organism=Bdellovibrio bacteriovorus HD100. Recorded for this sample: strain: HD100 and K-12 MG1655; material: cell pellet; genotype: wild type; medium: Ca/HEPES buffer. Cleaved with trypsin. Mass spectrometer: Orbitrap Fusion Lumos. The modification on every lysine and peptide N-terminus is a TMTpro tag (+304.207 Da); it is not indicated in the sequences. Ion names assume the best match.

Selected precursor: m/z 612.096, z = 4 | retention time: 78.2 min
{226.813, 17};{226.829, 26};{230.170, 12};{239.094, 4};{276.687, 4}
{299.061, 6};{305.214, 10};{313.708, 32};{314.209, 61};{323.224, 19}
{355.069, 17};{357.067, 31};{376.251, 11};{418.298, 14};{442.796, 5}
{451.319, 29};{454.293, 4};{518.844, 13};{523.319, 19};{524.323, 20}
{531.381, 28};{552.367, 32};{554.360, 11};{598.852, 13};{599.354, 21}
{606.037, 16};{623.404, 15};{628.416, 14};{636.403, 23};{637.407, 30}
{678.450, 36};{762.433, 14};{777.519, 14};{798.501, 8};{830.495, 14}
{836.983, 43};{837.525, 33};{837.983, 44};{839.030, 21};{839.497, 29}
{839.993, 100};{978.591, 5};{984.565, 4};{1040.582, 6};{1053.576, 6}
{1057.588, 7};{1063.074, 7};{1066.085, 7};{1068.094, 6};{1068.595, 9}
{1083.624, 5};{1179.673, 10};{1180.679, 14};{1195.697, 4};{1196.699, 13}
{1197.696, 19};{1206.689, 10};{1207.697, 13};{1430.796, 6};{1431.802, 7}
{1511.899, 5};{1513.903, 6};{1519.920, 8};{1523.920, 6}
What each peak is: 451.32 is y1, 552.37 is y2, 276.69 is y2++, 623.40 is y3, 418.30 is b1, 531.38 is b2, 678.45 is b3, 777.52 is b4, 978.59 is b6, 305.21 is whole tag
Possible sequences: {"LIFVSNPNNPTGTYATK": "confident"}
Chemical formula: C99[13C]14H179N23[15N]4O32
Monoisotopic mass: 2444.3561 Da
Intensity explained: 17%
Bond coverage: 8 of 16
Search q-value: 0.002
Species: Bdellovibrio bacteriovorus
Observed mass: 2444.355 Da